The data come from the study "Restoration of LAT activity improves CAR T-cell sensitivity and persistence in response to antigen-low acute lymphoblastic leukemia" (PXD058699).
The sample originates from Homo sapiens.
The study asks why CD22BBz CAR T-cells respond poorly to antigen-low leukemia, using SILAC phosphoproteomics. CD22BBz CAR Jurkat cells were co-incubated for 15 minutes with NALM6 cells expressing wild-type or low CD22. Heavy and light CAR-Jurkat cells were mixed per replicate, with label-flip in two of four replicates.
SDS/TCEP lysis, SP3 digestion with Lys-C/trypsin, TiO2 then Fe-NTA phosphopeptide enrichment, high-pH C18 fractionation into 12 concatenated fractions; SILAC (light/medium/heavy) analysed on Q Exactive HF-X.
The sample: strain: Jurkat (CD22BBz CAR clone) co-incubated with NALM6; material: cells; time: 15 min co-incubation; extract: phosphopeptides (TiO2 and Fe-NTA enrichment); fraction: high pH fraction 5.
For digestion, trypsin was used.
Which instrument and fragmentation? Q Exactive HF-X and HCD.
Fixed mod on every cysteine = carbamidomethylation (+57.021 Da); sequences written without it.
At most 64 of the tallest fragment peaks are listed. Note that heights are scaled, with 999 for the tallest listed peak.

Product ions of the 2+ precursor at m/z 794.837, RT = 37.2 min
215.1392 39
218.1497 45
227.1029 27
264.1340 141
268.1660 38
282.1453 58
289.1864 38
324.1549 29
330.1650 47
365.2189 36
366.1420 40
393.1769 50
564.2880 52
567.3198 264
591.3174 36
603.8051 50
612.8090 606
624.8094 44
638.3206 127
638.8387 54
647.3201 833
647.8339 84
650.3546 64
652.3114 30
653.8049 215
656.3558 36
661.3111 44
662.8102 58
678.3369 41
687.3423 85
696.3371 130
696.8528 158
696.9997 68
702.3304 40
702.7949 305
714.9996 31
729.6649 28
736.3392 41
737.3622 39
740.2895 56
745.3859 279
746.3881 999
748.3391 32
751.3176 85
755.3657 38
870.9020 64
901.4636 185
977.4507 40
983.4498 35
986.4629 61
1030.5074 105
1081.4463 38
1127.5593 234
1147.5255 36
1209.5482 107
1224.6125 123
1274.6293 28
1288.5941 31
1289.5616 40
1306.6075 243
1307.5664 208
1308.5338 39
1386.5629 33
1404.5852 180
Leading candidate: SPPPESMDT(ph)PTSTR(+6)
Match probability: 85%
Alternatives: something else (prob. 15%)
PTMs: phosphorylation on T9 and a heavy SILAC label on R14 | Chemical formula: C55[13C]6H100N17O28PS | Theoretical neutral mass: 1587.6583 Da | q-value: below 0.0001 | From protein: Proliferation marker protein Ki-67 (MKI67, P46013) | Protein positions: 2105-2118 | Measured neutral mass: 1587.659 Da | Residues whose order the peaks leave open: P4-D8, P10-R14
Marked peaks: 567.32: y5, 748.34: y6 +T(ph), 1404.59: y12, 702.79: y12^2+, 751.32: y13^2+ +P, 282.15: b3 +SPP, 650.35: y6-H3PO4, 983.45: y9-H3PO4, 1209.55: y11-H3PO4, 1306.61: y12-H3PO4, 1386.56: y12-H2O, 653.80: y12-H3PO4^2+, 702.33: y13-H3PO4^2+, 264.13: b3-H2O, 324.15: PPE internal